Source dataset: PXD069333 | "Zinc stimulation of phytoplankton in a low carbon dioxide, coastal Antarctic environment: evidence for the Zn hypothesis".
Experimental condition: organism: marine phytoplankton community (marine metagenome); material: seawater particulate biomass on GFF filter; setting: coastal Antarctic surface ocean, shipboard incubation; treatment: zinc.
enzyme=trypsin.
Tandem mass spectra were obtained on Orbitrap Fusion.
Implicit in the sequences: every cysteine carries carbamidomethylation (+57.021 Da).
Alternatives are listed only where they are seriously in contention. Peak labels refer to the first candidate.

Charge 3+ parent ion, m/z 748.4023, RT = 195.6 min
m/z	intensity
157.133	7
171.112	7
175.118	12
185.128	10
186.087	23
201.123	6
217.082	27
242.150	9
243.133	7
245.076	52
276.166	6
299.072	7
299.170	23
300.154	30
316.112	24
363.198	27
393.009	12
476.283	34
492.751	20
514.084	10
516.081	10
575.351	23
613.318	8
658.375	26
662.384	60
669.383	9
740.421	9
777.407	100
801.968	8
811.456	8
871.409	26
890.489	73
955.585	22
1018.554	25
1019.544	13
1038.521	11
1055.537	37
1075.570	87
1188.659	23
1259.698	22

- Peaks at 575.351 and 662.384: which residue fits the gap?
  The spacing of 87.033 matches serine (S), whose residue mass is 87.032.

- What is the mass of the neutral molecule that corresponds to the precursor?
  2242.185 Da; that is (m/z − 1.00728) times 3.

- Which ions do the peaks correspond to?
  157.13 (internal LA-CO), 171.11 (internal LG), 175.12 (y1), 185.13 (internal LA), 186.09 (internal GQ), 201.12 (internal IS), 217.08 (a2), 242.15 (internal LQ), 245.08 (b2), 276.17 (y2), 299.17 (internal LGQ), 316.11 (b3), 363.20 (y3), 476.28 (y4), 492.75 (b9^2), 575.35 (y5), 613.32 (b12^2), 662.38 (y6), 777.41 (y7), 871.41 (b8), 890.49 (y8), 1018.55 (y9), 1038.52 (b10-NH3), 1055.54 (b10), 1075.57 (y10), 1188.66 (y11), 1259.70 (y12)

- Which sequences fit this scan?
  DEAADKLQLALGQLDSVISTR
P(correct): 99%

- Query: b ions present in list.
  b2, b3, b8, b9, b10 and b12.

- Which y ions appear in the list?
  y1, y2, y3, y4, y5, y6, y7, y8, y9, y10, y11 and y12.